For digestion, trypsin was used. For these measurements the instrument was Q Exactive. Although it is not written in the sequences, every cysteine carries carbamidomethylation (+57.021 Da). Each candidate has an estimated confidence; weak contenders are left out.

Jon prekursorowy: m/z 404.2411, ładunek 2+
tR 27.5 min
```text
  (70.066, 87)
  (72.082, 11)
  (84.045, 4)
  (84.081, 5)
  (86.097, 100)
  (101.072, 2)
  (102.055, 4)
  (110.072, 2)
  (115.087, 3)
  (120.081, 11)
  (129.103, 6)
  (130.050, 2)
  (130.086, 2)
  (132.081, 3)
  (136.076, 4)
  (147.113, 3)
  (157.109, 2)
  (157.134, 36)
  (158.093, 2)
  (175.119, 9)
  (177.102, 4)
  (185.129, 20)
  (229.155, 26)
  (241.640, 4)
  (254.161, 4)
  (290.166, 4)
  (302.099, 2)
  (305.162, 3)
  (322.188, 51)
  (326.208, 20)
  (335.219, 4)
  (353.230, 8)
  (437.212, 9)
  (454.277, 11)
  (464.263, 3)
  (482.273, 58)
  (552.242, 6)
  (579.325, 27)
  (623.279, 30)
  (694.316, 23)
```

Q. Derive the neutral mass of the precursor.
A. Neutral mass = 2 × (m/z − 1.00728) = 806.468 Da.

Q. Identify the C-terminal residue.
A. It is leucine or isoleucine (L/I).

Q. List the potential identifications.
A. RPVEPPL
Est. probability: 0.95
Not ruled out: nothing close

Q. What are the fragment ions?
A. 70.066 is P immonium, 72.082 is V immonium, 84.045 is E-H2O immonium, 86.097 is L/I immonium, 102.055 is E immonium, 229.155 is y2, 241.640 is b4 2+, 254.161 is b2, 290.166 is b5 2+, 326.208 is y3, 335.219 is b3-H2O, 353.230 is b3, 454.277 is a4, 464.263 is b4-H2O, 482.273 is b4, 579.325 is b5

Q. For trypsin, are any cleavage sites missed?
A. No, none.

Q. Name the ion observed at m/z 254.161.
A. The m/z 254.161 peak is b2, meaning the first 2 residues (RP), charge 1+.

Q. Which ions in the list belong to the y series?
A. y2 and y3.